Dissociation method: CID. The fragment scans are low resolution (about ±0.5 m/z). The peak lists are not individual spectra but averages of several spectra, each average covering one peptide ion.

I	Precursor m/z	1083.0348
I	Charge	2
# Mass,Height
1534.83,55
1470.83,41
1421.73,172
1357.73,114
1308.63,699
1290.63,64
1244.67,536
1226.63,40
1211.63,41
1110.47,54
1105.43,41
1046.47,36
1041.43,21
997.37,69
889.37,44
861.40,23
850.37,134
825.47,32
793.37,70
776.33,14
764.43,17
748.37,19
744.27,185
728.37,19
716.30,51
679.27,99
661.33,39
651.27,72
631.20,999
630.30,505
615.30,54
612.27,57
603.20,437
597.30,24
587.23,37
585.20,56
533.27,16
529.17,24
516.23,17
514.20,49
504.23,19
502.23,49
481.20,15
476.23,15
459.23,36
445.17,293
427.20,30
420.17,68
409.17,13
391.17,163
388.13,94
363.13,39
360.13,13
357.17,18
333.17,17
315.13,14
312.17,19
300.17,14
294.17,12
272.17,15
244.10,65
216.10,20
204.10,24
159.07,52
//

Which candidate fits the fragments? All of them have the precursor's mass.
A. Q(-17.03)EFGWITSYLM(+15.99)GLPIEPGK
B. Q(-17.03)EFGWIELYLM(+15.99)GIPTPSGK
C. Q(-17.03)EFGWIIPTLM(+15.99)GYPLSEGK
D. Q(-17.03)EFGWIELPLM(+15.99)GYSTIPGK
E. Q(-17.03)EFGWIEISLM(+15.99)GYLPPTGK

C (Q(-17.03)EFGWIIPTLM(+15.99)GYPLSEGK). Matched ions (b and y): 10 for A, 9 for B, 19 for C, 9 for D and 10 for E.

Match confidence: confident
Ion assignments:
159.07	immonium W
204.10	y2
315.13	y3-H2O
333.17	y3
360.13	a3
388.13	b3
420.17	y4
427.20	b4-H2O
445.17	b4
533.27	y5
597.30	y11-H2O++
603.20	a5
612.27	y6-H2O
630.30	y6
631.20	b5
716.30	a6
744.27	b6
793.37	y7
850.37	y8
889.37	y16++
997.37	y9
1110.47	y10
1211.63	y11
1290.63	y12-H2O
1308.63	y12
1421.73	y13
1534.83	y14